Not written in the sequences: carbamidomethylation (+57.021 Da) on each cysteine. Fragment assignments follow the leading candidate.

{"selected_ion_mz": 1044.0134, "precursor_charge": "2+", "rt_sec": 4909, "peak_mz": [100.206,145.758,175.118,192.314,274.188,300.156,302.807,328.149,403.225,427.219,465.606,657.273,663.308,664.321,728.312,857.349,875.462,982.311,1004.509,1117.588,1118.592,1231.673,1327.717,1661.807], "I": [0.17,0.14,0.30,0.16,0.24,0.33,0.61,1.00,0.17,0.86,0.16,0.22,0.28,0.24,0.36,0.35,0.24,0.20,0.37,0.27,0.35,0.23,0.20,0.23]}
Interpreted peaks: y_1 (175.118); y_2 (274.188); a_3 (300.156); b_3 (328.149); y_3 (403.225); b_4 (427.219); b_6 (657.273); y_5 (663.308); b_7 (728.312); b_8 (857.349); y_7 (875.462); y_8 (1004.509); y_9 (1117.588); y_9 M+1 (1118.592)
Possible identities:
  [+27.9949]-ADLVDDAELLELVEMEVR: 90%
Elemental formula: C89H147N21O34S | Monoisotopic mass: 2086.0140 Da | Mass error: -0.8 ppm | Matched intensity: 70% | Bonds covered: 12 of 17 | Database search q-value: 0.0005 | Neutral mass: 2086.012 Da

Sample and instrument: The protein sample was treated with trypsin for digestion.